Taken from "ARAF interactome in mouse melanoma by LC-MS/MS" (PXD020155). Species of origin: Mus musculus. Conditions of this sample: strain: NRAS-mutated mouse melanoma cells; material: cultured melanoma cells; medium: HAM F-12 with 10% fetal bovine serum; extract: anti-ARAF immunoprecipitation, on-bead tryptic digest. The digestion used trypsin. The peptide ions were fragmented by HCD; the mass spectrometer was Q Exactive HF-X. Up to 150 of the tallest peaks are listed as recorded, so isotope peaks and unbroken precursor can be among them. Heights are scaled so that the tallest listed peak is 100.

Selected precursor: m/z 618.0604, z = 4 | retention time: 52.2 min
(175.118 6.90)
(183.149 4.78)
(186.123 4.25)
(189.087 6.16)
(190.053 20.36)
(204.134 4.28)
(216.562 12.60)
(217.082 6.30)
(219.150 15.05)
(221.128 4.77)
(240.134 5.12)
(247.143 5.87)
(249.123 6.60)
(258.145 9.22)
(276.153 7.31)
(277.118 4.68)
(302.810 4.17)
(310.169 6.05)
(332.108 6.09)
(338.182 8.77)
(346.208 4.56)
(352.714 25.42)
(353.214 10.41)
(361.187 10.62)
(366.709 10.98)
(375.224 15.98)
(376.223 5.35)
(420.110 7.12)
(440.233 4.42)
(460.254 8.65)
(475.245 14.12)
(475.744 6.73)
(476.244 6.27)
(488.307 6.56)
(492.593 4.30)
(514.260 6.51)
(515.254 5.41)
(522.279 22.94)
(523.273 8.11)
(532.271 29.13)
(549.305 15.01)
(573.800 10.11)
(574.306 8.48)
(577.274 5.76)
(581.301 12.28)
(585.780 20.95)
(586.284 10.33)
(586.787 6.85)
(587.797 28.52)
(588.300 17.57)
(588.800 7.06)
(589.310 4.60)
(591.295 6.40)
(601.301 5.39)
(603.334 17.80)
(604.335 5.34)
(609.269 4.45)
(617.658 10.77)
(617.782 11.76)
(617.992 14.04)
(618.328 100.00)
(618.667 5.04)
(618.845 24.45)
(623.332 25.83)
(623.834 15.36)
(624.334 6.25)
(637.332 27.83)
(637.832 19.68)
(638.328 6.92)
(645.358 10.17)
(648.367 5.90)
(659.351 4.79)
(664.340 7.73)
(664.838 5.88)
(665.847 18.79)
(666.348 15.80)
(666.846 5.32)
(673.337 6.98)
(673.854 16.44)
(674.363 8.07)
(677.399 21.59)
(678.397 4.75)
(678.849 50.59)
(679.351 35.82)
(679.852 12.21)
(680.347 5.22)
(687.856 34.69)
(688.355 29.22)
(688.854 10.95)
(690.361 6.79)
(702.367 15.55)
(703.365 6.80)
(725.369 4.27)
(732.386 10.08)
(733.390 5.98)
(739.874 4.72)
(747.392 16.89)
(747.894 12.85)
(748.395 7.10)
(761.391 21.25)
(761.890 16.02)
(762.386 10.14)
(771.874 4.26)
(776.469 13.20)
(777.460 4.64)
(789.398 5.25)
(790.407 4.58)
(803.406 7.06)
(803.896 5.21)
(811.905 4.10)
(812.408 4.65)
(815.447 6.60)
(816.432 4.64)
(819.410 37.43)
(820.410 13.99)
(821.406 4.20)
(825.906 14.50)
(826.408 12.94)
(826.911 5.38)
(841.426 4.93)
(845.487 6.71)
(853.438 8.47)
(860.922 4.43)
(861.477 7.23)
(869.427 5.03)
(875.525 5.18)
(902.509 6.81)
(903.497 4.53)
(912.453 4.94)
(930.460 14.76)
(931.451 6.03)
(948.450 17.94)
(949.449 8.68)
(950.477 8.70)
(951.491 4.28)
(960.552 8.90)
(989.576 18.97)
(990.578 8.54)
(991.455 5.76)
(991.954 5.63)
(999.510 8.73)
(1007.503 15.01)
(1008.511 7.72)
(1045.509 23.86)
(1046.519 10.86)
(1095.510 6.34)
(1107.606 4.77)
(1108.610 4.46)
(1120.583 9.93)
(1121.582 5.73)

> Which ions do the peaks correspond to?
258.15 y2-H2O
276.15 y2
332.11 internal SED
375.22 y3
488.31 y4
514.26 b9^2+
587.80 b10^2+
588.30 b10^2+ 13C
588.80 b10^2+ 13C2
603.33 y5
604.34 y5 13C
637.33 b11^2+
637.83 b11^2+ 13C
638.33 b11^2+ 13C2
678.85 b12-H2O^2+
679.35 b12-H2O^2+ 13C
679.85 b12-H2O^2+ 13C2
687.86 b12^2+
688.36 b12^2+ 13C
688.85 b12^2+ 13C2
732.39 y6
733.39 y6 13C
761.39 b13^2+
761.89 b13^2+ 13C
762.39 b13^2+ 13C2
819.41 y7
820.41 y7 13C
825.91 b14^2+
826.41 b14^2+ 13C
826.91 b14^2+ 13C2
860.92 b15-NH3^2+
869.43 b15^2+
930.46 y16^2+
948.45 y8
949.45 y8 13C
991.46 b17^2+
991.95 b17^2+ 13C
1095.51 y9

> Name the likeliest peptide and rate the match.
TTNRHRGFGFVTFESEDIVEK
Estimated confidence: secure
Not ruled out: none found
Looks chimeric with: FVNVVPTFGKK, charge 2, m/z 618.36; its peaks: b2 247.14, b3 361.19, b4 460.25, y6 677.40, y7 776.47, y9 989.58